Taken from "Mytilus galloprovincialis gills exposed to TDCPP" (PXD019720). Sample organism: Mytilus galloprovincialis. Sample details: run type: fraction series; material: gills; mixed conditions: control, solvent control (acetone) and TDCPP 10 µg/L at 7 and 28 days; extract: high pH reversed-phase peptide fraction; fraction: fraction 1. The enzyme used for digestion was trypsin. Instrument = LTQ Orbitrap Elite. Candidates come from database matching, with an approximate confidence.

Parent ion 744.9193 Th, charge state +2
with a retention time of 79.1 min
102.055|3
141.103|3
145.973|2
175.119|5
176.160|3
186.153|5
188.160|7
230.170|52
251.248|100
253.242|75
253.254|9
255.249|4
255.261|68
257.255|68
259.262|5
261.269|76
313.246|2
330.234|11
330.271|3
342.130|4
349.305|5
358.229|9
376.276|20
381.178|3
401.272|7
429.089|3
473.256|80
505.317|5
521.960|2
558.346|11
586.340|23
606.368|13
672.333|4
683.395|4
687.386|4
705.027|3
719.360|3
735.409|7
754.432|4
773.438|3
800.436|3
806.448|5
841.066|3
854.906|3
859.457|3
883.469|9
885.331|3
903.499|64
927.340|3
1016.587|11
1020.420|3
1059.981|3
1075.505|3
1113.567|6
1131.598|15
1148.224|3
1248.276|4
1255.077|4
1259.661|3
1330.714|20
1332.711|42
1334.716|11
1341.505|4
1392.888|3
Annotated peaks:
ion	m/z
y1 +K(+229.16)	376.276
y2 +E	505.317
y3 +T	606.368
y4 +E	735.409
y5 +A	806.448
y6 +P	903.499
y7 +L	1016.587
y8 +D	1131.598
b1 +(+229.16)-Q	358.229
b2 +D	473.256
b3 +L	586.340
b4 +P	683.395
b5 +A	754.432
b6 +E	883.469
b8 +TE	1113.567
a1	330.234
a3	558.346
immonium E	102.055
tag ion	230.170
Top candidate: (+229.16)-QDLPAETEK(+229.16)
Confidence in the match: very high
Next best: none in contention
Mods: a TMT 6/10/11-plex tag on the N-terminus and a TMT 6/10/11-plex tag on K9
Elemental formula: C59[13C]8H111N13[15N]2O22
Calculated mass: 1487.8237 Da
Mass error: +0.2 ppm
Explained intensity: 37%
Cleavages seen: 8 of 8
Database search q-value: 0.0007
Measured neutral mass: 1487.824 Da